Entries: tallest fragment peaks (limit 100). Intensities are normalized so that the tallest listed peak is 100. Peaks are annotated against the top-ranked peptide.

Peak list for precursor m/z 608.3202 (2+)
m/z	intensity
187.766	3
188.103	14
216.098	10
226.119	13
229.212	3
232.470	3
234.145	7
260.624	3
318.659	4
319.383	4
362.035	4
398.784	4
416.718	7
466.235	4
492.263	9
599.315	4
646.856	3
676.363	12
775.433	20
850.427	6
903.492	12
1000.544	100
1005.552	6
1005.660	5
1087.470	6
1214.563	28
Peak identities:
234.145	y2 +SK
676.363	y6
775.433	y7 +V
903.492	y8 +Q
1000.544	y9 +P
216.098	b2 +NT
492.263	y9-NH3 2+
188.103	a2
599.315	p-H2O 2+
226.119	int. PQ
Hits:
- NTPQVNQSLSK (99%)
Modifications: none; Chemical formula: C50H86N16O19; Monoisotopic mass: 1214.6255 Da; Share of listed intensity explained: 68%; Bond coverage: 5 of 10; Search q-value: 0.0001

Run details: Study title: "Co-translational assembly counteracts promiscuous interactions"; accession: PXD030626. The sample comes from Saccharomyces cerevisiae. Sample details: material: affinity pull-down eluate. The digest was prepared with trypsin. Run on Orbitrap Fusion Lumos. The peak lists were processed by MaxQuant, which moves fragments of known charge to their 1+ m/z.